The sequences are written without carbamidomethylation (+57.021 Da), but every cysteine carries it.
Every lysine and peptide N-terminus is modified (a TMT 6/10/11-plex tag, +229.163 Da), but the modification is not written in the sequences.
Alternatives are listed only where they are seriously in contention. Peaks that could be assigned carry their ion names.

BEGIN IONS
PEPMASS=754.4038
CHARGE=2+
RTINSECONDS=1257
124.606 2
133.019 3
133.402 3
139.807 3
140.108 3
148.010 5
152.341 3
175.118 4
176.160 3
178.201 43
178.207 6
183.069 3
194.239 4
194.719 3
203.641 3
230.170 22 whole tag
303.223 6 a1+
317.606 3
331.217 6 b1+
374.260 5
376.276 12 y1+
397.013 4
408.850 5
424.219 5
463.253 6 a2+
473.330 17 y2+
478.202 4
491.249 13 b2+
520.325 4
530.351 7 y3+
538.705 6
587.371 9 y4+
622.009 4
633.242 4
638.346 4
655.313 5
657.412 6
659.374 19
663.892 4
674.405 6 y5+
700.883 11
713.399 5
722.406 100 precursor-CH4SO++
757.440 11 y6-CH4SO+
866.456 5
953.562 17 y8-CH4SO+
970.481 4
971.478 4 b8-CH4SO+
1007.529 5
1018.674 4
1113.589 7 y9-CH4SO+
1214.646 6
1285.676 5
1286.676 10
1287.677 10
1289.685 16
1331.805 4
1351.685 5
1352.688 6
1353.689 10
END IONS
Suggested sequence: TCPVM[Oxidation]SGGPK
Confidence in the match: 99%
Molecular formula: C58[13C]8H112N14[15N]2O19S2
Theoretical neutral mass: 1506.7940 Da
Precursor mass error: -0.6 ppm
Backbone bonds with an ion: 7 of 9
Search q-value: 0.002
From protein: MOB kinase activator 3B (Mob3b, Q8VE04)
Taxon: Mus musculus
Order not shown by the fragments: P3-M5

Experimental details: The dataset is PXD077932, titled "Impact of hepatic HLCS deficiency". Taxon: Mus musculus. The sample: run type: fraction series; material: liver; genotype: Hlcs floxed; time: 24 h fasted; tmt mix: eGFP-injected control and iCre-injected Hlcs liver knockout; fraction: 2. Enzyme: trypsin. Fragmentation was carried out by HCD, with Orbitrap Fusion Lumos as the instrument.